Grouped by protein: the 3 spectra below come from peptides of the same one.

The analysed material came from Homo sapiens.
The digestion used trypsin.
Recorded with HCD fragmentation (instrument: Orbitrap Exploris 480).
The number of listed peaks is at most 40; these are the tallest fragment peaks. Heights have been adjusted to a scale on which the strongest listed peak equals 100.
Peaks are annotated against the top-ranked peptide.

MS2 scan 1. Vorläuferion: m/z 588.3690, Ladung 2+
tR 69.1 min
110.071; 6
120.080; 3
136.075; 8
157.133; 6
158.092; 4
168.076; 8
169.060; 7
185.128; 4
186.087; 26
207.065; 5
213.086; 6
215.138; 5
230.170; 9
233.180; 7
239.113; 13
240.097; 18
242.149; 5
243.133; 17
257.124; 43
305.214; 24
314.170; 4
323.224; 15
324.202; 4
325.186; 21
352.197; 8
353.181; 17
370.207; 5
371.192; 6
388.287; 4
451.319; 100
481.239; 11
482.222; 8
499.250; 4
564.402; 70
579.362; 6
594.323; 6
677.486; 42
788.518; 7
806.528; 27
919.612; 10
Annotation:
- y1 +K[TMTpro], 451.319
- y2 +I, 564.402
- y3 +L, 677.486
- y4 +E, 806.528
- y5 +L, 919.612
- b2 +QG, 186.087
- b3 +A, 257.124
- b4 +L, 370.207
- b5 +E, 499.250
- y4-H2O, 788.518
- b2-H2O, 168.076
- b2-NH3, 169.060
- b3-H2O, 239.113
- b3-NH3, 240.097
- b4-H2O, 352.197
- b4-NH3, 353.181
- b5-H2O, 481.239
- b5-NH3, 482.222
- b6-H2O, 594.323
- a2, 158.092
- precursor-H2O²⁺, 579.362
- int(AL-CO), 157.133
- int(AL), 185.128
- int(LE-CO), 215.138
- int(GAL), 242.149
- int(LE), 243.133
- int(ALE), 314.170
- int(GALE), 371.192
- intact tag, 305.214
Top hit: QGALELIK[TMTpro]
ID confidence: near certain

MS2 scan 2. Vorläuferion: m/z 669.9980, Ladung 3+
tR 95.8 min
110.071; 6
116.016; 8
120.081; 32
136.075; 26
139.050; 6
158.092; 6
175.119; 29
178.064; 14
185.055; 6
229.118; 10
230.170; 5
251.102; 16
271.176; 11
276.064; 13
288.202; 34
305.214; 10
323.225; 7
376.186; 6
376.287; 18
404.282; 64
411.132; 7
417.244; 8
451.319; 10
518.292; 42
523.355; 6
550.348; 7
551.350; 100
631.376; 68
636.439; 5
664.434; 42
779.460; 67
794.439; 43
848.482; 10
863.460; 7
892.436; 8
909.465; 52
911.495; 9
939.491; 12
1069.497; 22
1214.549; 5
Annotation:
- y1 +R, 175.119
- y2 +L, 288.202
- y3 +E, 417.244
- y4 +T, 518.292
- y5 +I, 631.376
- y6 +Y, 794.439
- y7 +N[Deamidated], 909.465
- y8 +C[Carbamidomethyl], 1069.497
- b1 +[TMTpro]-V, 404.282
- b2 +F, 551.350
- b3 +L, 664.434
- b4 +D, 779.460
- b5 +C[Carbamidomethyl], 939.491
- b7 +C[Carbamidomethyl]N[Deamidated], 1214.549
- y1-NH3, 158.092
- y2-NH3, 271.176
- y7-NH3, 892.436
- a1, 376.287
- a2, 523.355
- a3, 636.439
- a5, 911.495
- int(LD), 229.118
- int(DC[Carbamidomethyl]), 276.064
- int(FLD), 376.186
- Imm-F, 120.081
- Imm-Y, 136.075
- intact tag, 305.214
Top hit: [TMTpro]-VFLDC[Carbamidomethyl]C[Carbamidomethyl]N[Deamidated]YITELR
ID confidence: near certain

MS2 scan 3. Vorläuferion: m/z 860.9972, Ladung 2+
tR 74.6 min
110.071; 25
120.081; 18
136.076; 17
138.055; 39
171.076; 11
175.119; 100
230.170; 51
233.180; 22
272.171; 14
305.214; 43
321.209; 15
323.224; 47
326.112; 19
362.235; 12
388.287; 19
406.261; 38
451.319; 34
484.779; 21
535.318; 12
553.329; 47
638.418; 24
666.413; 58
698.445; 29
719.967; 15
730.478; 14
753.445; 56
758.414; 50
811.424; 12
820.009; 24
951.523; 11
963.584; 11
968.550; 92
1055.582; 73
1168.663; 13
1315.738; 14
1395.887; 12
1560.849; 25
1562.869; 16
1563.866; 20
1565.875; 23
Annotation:
- y1 +R, 175.119
- y2 +C[Trioxidation], 326.112
- y3 +K[TMTpro], 758.414
- y5 +PI, 968.550
- y5²⁺, 484.779
- y6 +S, 1055.582
- y7 +I, 1168.663
- y8 +F, 1315.738
- b1 +[TMTpro]-T, 406.261
- b2 +F, 553.329
- b3 +I, 666.413
- b4 +S, 753.445
- b6 +PI, 963.584
- b7 +K[TMTpro], 1395.887
- b7²⁺, 698.445
- y5-NH3, 951.523
- b2-H2O, 535.318
- a3, 638.418
- int(SPIK[TMTpro]), 730.478
- Imm-F, 120.081
- intact tag, 305.214
Top hit: [TMTpro]-TFISPIK[TMTpro]C[Trioxidation]R
ID confidence: very likely

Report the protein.
Complement C3 (C3, P01024).